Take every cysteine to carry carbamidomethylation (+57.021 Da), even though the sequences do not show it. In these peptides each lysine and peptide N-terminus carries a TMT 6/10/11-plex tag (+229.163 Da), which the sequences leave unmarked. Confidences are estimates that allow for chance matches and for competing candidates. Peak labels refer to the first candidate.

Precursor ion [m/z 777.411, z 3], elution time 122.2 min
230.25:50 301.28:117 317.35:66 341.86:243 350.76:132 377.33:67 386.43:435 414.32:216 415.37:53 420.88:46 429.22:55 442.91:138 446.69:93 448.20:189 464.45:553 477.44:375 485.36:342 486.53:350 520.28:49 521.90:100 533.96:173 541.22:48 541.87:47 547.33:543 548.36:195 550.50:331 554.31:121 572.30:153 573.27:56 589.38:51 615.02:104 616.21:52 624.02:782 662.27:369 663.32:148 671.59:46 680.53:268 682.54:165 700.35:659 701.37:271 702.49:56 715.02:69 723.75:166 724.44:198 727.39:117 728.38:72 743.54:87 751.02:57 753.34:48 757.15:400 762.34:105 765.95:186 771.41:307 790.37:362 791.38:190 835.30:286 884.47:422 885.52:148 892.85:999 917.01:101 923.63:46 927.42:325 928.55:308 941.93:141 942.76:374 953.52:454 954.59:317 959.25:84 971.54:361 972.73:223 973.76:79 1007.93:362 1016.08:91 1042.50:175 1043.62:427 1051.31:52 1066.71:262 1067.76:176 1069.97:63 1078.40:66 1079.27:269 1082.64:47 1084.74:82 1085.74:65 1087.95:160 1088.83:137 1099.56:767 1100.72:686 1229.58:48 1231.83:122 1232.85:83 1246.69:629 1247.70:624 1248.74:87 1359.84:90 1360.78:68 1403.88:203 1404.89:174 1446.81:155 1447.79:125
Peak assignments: 301.28 b1, 414.32 b2, 415.37 b2 iso1, 442.91 b7(2+), 448.20 y4, 464.45 y8(2+), 485.36 b3, 521.90 y9(2+), 541.22 y10-18(2+), 547.33 y5, 548.36 y5 iso1, 550.50 y10(2+), 554.31 b4-18, 572.30 b4, 573.27 b4 iso1, 624.02 y11(2+), 662.27 y6, 663.32 y6 iso1, 680.53 y12(2+), 700.35 b5, 701.37 b5 iso1, 723.75 y13(2+), 753.34 b6-18, 790.37 y7, 791.38 y7 iso1, 835.30 b14(2+), 884.47 b7, 885.52 b7 iso1, 892.85 b15(2+), 923.63 y17(2+), 927.42 y8, 941.93 b16(2+), 953.52 b8-18, 954.59 b8-18 iso1, 959.25 y18(2+), 971.54 b8, 972.73 b8 iso1, 1007.93 b17(2+), 1042.50 y9, 1066.71 b9-18, 1067.76 b9-18 iso1, 1078.40 b19(2+), 1084.74 b9, 1085.74 b9 iso1, 1099.56 y10, 1229.58 y11-17, 1231.83 b10, 1232.85 b10 iso1, 1246.69 y11, 1403.88 b12, 1404.89 b12 iso1, 1446.81 y13, 1447.79 y13 iso1
Hits: {"AIASQALSIFGDHQDVMAAR": "confident, 99%"}
PTMs: only the fixed ones; Explained intensity: 63%; Backbone bonds with an ion: 17 of 19; Neutral mass: 2329.211 Da; Stretches of unproven order: A6-L7

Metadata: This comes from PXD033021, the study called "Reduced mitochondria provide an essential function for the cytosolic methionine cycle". Taxonomy: Paratrimastix pyriformis. Recorded for this sample: material: cells; tmt channels: differential centrifugation subcellular fractions (LOPIT). The proteins had been digested by trypsin. Spectra from Orbitrap Fusion, fragmentation method CID. The fragment scans are low resolution (about ±0.5 m/z).